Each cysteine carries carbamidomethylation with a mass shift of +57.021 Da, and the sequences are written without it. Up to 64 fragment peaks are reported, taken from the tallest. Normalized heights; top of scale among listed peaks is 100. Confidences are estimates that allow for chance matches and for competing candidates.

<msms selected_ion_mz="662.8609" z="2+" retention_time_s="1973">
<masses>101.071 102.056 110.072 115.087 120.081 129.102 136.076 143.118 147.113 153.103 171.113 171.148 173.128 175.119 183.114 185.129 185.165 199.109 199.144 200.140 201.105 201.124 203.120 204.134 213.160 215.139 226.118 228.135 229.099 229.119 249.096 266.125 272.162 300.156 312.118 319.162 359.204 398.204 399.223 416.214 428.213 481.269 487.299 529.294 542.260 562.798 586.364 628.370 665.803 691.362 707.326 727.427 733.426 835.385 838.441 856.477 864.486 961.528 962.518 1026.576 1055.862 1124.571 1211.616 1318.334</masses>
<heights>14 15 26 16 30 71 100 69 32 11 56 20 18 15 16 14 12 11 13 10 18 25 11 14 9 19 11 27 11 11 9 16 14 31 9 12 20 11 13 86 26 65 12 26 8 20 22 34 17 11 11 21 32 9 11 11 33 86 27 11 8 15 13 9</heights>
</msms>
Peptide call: LSYPMFVKPSR
Probability correct: 99%
Mods: none | Formula: C62H97N15O15S | Precursor mass error: +4.8 ppm | Bonds covered: 9 of 10 | Protein: D-alanine--D-alanine ligase (ddl, B0MEK8) | Residues: 174-184 | Organism: Anaerostipes caccae | Neutral mass: 1323.707 Da | Residues the ladder does not order: P9-S10
Ions assigned:
120.081 F immonium
136.076 Y immonium
173.128 a2
175.119 y1
183.114 b2-H2O
201.124 b2
359.204 y3
481.269 y8++
487.299 y4
562.798 y9++
586.364 y5
733.426 y6
864.486 y7
961.528 y8
1124.571 y9
1211.616 y10

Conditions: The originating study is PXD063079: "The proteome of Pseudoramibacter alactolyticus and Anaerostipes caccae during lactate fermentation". The study covers Anaerostipes caccae and Pseudoramibacter alactolyticus. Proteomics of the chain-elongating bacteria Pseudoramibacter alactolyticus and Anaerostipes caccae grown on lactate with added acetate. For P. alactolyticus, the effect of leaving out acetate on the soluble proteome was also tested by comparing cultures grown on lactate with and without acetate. Conditions of this sample: material: cells; time: mid-exponential phase. The sample was digested using trypsin. Fragmentation was carried out by HCD, with Q Exactive as the instrument.